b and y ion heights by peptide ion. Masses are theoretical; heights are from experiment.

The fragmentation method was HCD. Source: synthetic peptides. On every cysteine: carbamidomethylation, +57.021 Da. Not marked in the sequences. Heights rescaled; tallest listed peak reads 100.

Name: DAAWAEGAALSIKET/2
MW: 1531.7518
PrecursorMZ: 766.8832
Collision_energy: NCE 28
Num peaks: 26
120.07 7 y(1)+
187.07 66 b(2)+
249.11 9 y(2)+
258.11 70 b(3)+
377.20 89 y(3)+
444.19 53 b(4)+
490.29 22 y(4)+
515.22 48 b(5)+
577.32 59 y(5)+
638.33 17 y(12)++
644.27 17 b(6)+
673.85 2 y(13)++
690.40 29 y(6)+
701.29 8 b(7)+
761.44 28 y(7)+
772.33 22 b(8)+
832.48 12 y(8)+
843.36 24 b(9)+
889.50 58 y(9)+
956.45 10 b(10)+
1018.54 64 y(10)+
1043.48 4 b(11)+
1089.58 100 y(11)+
1275.66 25 y(12)+
1346.70 4 y(13)+
1413.70 2 b(14)+

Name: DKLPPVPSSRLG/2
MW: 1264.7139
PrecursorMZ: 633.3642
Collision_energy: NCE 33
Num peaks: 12
244.13 13 b(2)+
308.67 3 y(6)++
357.21 16 b(3)+
358.21 2 y(7)++
406.73 3 y(8)++
454.27 2 b(4)+
455.26 100 y(9)++
616.34 17 y(6)+
715.41 2 y(7)+
812.46 14 y(8)+
909.52 39 y(9)+
1022.60 3 y(10)+

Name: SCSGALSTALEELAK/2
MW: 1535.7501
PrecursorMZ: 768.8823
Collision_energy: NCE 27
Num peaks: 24
147.11 5 y(1)+
218.15 9 y(2)+
248.07 51 b(2)+
331.23 6 y(3)+
335.10 11 b(3)+
392.12 6 b(4)+
460.28 10 y(4)+
463.16 24 b(5)+
576.24 12 b(6)+
589.32 11 y(5)+
663.28 4 b(7)+
702.40 15 y(6)+
725.37 5 y(14)++
773.44 17 y(7)+
835.36 1 b(9)+
874.49 33 y(8)+
948.45 1 b(10)+
961.52 100 y(9)+
1074.60 65 y(10)+
1077.49 1 b(11)+
1145.64 16 y(11)+
1202.66 32 y(12)+
1206.53 1 b(12)+
1289.69 68 y(13)+

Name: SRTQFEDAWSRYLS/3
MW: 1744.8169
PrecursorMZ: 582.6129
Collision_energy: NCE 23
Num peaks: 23
106.05 21 y(1)+
219.13 9 y(2)+
244.14 2 b(2)+
375.18 11 b(6)++
406.21 26 y(6)++
432.70 18 b(7)++
441.73 1 y(7)++
468.21 26 b(8)++
473.25 16 b(4)+
538.30 8 y(4)+
561.25 14 b(9)++
604.77 4 b(10)++
620.32 14 b(5)+
625.33 55 y(5)+
682.82 40 b(11)++
749.36 11 b(6)+
764.35 100 b(12)++
811.41 41 y(6)+
820.89 71 b(13)++
864.38 20 b(7)+
882.45 9 y(7)+
935.42 36 b(8)+
997.47 14 y(8)+